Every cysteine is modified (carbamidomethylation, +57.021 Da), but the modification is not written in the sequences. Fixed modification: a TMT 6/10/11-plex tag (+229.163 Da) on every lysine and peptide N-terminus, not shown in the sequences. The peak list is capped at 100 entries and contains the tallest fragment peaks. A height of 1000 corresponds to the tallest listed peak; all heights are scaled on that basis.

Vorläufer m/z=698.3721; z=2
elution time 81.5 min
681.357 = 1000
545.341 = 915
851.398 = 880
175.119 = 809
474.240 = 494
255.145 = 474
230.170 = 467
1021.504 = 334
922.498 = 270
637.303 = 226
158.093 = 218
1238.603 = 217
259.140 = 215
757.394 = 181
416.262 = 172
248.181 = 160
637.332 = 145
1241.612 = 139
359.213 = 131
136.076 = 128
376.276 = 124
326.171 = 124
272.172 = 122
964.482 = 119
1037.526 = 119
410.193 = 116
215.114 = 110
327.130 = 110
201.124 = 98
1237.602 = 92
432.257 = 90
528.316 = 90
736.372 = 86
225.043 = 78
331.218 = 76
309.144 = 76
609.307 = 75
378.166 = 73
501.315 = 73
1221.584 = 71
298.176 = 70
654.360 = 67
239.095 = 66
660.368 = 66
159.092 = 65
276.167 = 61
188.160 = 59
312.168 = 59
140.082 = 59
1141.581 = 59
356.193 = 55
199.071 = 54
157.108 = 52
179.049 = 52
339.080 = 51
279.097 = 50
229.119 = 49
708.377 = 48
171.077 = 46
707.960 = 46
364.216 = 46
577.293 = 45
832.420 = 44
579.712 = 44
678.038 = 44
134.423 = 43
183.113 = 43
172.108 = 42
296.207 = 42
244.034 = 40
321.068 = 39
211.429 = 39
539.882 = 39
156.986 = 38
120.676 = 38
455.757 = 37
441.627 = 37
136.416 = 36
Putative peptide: EDYVDLGVTR (0.99)
PTMs: only the fixed ones | Monoisotopic mass: 1394.7244 Da | Mass error: +3.7 ppm | Intensity explained: 55% | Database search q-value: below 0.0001 | Order taken from the database: none
Identified fragments:
| m/z | ion |
|---|---|
| 175.119 | y1 |
| 276.167 | y2 |
| 432.257 | y4 |
| 545.341 | y5 |
| 660.368 | y6 |
| 922.498 | y8 |
| 1037.526 | y9 |
| 359.213 | b1 |
| 474.240 | b2 |
| 637.303 | b3 |
| 736.372 | b4 |
| 851.398 | b5 |
| 964.482 | b6 |
| 1021.504 | b7 |
| 157.108 | y1-H2O |
| 158.093 | y1-NH3 |
| 259.140 | y2-NH3 |
| 528.316 | y5-NH3 |
| 331.218 | a1 |
| 609.307 | a3 |
| 708.377 | a4 |
| 183.113 | int. VT-H2O |
| 201.124 | int. VT |
| 229.119 | int. DL |
| 279.097 | int. DY |
| 378.166 | int. DYV |
| 136.076 | immonium Y |
| 230.170 | whole tag |

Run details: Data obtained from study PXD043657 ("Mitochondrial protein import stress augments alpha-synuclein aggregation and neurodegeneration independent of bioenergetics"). The sample was prepared from Mus musculus. Experimental condition: material: spinal cord, Triton X-100 insoluble fraction; extract: 0.5% Triton X-100 insoluble fraction. Proteolysis was carried out with trypsin. The data come from Orbitrap Fusion Lumos.